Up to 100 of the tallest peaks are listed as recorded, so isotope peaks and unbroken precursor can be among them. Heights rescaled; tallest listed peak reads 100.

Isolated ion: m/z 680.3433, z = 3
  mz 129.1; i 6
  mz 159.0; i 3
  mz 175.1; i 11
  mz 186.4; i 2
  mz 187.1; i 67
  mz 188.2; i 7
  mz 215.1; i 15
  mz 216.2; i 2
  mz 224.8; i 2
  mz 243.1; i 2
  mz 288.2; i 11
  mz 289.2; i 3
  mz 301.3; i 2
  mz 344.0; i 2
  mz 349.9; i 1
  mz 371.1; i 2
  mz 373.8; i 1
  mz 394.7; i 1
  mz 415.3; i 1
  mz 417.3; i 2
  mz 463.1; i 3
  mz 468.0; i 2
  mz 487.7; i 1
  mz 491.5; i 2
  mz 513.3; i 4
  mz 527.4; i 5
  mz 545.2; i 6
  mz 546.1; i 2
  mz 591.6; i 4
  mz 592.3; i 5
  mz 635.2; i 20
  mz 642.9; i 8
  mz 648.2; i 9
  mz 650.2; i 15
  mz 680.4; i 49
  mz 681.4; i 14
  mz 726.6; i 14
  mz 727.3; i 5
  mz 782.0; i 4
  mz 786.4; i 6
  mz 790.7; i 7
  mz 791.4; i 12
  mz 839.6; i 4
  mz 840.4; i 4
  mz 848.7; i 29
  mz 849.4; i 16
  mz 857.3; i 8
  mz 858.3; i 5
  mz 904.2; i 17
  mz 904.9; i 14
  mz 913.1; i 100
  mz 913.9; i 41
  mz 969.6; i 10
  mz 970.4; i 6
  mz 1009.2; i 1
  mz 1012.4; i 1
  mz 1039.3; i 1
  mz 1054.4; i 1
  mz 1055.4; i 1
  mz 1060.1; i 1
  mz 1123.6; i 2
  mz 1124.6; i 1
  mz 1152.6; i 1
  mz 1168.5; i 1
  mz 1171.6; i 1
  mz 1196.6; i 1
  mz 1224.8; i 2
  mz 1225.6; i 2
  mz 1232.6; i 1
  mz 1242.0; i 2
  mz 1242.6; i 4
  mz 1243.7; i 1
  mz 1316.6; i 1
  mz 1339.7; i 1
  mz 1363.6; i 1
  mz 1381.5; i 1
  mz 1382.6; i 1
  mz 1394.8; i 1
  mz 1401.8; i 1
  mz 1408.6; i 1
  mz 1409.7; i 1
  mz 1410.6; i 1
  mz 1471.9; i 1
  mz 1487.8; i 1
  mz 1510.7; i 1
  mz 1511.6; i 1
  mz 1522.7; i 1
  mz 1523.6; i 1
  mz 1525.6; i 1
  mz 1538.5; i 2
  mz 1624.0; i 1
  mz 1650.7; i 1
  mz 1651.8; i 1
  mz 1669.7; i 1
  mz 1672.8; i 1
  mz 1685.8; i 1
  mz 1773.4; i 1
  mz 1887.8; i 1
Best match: TLEDEARTHEAQIQEIR
Probability correct: 0.99
Other candidates: none
Formula: C84H139N27O32
Theoretical neutral mass: 2038.0079 Da
Error: +0.1 ppm
Bonds covered: 12 of 16
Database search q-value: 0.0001
From protein: Myosin-9 (myh9.S, A0A1L8GGP5)
Species: Xenopus laevis
Measured neutral mass: 2038.008 Da
Stretches of unproven order: A6-R7, H9-A11, Q12-I13
Peak labels:
- 175.1: y1
- 187.1: a2
- 215.1: b2
- 288.2: y2
- 417.3: y3
- 545.2: y4
- 546.1: y4 isotope
- 726.6: y12(2+)
- 782.0: y13-18(2+)
- 786.4: y6
- 791.4: y13(2+)
- 848.7: y14(2+)
- 904.2: y15-18(2+)
- 913.1: y15(2+)
- 969.6: y16(2+)
- 1123.6: y9
- 1124.6: y9 isotope
- 1224.8: y10
- 1225.6: y10 isotope

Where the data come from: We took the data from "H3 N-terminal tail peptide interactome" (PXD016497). Taxonomy: Xenopus laevis. Streptavidin beads carrying biotinylated H3.3 tail peptides incubated with interphase or mitotic egg extracts, washed, on-bead trypsin/LysC digestion, C18 StageTip desalting; RSLCnano nanoLC coupled to an Orbitrap Fusion Tribrid; Sequest HF search (Proteome Discoverer). Experimental condition: material: egg extract; extract: biotinylated H3.3 N-terminal tail peptide pull-down, streptavidin beads. Digestion of the proteins employed trypsin. The experiment used HCD for fragmentation. Fragments were measured at unit resolution, so match them within 0.5 m/z.